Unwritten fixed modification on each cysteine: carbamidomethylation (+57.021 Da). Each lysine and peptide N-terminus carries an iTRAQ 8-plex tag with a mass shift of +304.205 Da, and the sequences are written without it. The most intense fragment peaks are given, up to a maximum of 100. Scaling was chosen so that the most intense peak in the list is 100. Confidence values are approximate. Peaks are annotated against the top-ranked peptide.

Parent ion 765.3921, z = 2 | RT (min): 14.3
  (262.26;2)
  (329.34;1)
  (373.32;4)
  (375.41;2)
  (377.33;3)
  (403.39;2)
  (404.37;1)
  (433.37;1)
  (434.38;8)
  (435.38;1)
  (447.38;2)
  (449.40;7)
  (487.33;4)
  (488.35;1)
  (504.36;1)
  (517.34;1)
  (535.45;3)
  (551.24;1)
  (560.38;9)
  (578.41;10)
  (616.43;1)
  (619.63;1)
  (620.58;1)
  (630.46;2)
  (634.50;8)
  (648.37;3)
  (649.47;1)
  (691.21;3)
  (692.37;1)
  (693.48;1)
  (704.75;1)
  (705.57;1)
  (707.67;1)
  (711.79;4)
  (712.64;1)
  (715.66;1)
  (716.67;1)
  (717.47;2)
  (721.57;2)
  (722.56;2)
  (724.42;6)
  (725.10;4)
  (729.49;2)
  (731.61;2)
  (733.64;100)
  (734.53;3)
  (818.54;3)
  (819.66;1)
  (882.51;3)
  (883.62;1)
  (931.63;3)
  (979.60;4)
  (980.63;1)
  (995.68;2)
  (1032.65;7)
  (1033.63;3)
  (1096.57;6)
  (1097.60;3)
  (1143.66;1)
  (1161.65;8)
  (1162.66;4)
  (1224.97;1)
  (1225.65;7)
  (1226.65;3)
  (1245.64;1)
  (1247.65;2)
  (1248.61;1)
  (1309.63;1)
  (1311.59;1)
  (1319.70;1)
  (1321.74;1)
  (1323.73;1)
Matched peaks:
- 434.38: b1
- 435.38: b1 13C
- 535.45: b2
- 648.37: b3
- 649.47: b3 13C
- 731.61: b4-H2O
- 882.51: y7
- 883.62: y7 13C
- 979.60: b6
- 980.63: b6 13C
- 1096.57: y9
- 1097.60: y9 13C
Putative IDs:
* ETLTTEM[+15.9949]QTR	90%
Modifications: oxidation on M7; Chemical formula: C55[13C]7H108N17[15N]O24S; Theoretical neutral mass: 1528.7710 Da; Mass error: -0.9 ppm; Bond coverage: 4 of 9; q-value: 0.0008; Observed mass: 1528.770 Da; Stretches of unproven order: T4-E6, M7-R10

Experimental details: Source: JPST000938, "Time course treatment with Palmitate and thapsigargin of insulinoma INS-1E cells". The sample was taken from Rattus rattus. Sample details: material: INS-1E insulinoma cells; strain: INS-1E. Enzyme used for proteolysis: trypsin. Spectra were acquired by CID fragmentation; the instrument was LTQ Orbitrap Velos. Low-resolution MS/MS; allow 0.5 m/z on fragment masses.